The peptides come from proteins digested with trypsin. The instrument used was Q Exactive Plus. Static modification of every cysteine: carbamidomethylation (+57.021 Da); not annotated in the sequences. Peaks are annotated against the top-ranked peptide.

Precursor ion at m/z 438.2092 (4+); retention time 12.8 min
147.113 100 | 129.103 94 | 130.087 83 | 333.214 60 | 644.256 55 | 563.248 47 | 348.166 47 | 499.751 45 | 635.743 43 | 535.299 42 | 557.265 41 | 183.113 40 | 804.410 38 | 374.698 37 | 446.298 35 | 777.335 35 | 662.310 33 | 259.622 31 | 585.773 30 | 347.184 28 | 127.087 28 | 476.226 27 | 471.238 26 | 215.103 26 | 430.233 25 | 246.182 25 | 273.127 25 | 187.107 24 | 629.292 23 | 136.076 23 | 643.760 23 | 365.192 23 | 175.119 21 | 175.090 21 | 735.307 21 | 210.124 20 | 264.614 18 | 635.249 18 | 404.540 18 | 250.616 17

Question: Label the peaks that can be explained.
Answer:
147.11	y1 +K
246.18	y2 +V
333.21	y3 +S
446.30	y4 +I
804.41	y7 +NED
471.24	y8²⁺ +H
499.75	y9²⁺ +G
557.27	y10²⁺ +N(deam)
585.77	y11²⁺ +G
629.29	y12²⁺ +S
365.19	b3 +QVH
129.10	y1-H2O
130.09	y1-NH3
210.12	b2-H2O
347.18	b3-H2O
348.17	b3-NH3
476.23	b4-NH3
735.31	b7-NH3
643.76	b12-H2O²⁺
644.26	b12-NH3²⁺
187.11	int. SV

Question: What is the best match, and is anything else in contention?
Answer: {"QVHQSGN(deam)GHNEDISVK": "99%"}

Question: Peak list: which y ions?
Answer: y1, y2, y3, y4, y7, y8, y9, y10, y11 and y12.

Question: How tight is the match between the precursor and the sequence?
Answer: Calculation gives m/z 438.2092, hence an error of -0.1 ppm.

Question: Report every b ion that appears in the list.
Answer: b3.